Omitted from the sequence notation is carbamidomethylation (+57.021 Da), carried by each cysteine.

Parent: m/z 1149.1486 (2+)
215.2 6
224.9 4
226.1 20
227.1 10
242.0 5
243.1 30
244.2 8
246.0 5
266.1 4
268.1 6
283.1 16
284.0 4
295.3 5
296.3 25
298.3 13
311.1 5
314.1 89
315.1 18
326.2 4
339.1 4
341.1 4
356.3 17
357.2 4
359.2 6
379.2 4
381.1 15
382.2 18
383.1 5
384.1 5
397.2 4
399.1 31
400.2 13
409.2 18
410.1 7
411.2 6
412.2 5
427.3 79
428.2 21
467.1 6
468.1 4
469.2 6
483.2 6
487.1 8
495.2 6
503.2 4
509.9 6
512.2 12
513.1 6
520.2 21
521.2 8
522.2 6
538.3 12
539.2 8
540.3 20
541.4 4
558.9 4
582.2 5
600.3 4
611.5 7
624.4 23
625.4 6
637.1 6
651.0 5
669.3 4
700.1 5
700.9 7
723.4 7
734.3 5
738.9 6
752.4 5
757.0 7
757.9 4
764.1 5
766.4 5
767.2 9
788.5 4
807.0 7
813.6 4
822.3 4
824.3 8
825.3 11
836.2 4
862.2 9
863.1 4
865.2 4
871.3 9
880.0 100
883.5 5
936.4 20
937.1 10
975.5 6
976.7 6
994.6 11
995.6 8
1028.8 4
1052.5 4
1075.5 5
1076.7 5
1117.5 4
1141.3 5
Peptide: ELAILPQGPSAPEGLTVHQLVK
Confidence in the match: very strong, 99%
Modifications: none
Chemical formula: C104H173N27O31
Mass error: +1.6 ppm
Share of listed intensity explained: 49%
Cleavages seen: 9 of 21
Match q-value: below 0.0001
Precursor neutral mass: 2296.283 Da
Residues whose order the peaks leave open: E1-L2, P6-Q7, G8-E13, G14-T16, H18-Q19, L20-K22
Assigned peaks: 880.0 y17^2, 314.1 b3, 427.3 b4, 399.1 a4, 243.1 b2, 296.3 b3-H2O, 624.4 y5, 428.2 b4 isotope, 540.3 b5, 226.1 b2-NH3, 409.2 b4-H2O, 512.2 a5, 994.6 y9, 767.2 y15^2, 995.6 y9 isotope, 723.4 y6, 359.2 y3, 469.2 y4-H2O, 215.2 a2, 625.4 y5 isotope, 541.4 b5 isotope

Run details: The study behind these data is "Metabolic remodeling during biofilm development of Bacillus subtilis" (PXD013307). This sample is of Bacillus subtilis subsp. subtilis NCIB 3610 = ATCC 6051 = DSM 10 origin. Sample conditions: strain: NCIB 3610; material: pellicle biofilm cells; time: 32 h. Enzyme: trypsin. The spectra were recorded with HCD fragmentation. Low-resolution MS/MS; allow 0.5 m/z on fragment masses.